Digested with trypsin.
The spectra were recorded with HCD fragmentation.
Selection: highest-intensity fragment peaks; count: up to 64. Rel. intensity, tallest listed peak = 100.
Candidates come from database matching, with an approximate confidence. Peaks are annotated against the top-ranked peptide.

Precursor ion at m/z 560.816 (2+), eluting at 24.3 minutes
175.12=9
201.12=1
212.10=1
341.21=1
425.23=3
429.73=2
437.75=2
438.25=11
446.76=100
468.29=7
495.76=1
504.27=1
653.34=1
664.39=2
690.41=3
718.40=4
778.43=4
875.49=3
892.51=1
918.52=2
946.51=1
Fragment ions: y1 (175.12) | a2 (201.12) | PN internal (212.10) | y6^2 (341.21) | PNGR internal (425.23) | y8-NH3^2 (438.25) | y8^2 (446.76) | y4 (468.29) | y9-NH3^2 (495.76) | y9^2 (504.27) | b6 (653.34) | y6-NH3 (664.39) | y7-NH3 (778.43) | y8-NH3 (875.49) | y8 (892.51) | a9 (918.52) | b9 (946.51)
Candidate: IDPNGRPPVR
How sure: 0.99
PTMs: none
Chemical formula: C48H81N17O14
Matched intensity: 93%
Precursor neutral mass: 1119.617 Da
Peptide ends: one end was not made by the enzyme
Stretches of unproven order: P3-N4, G5-R6, P7-V9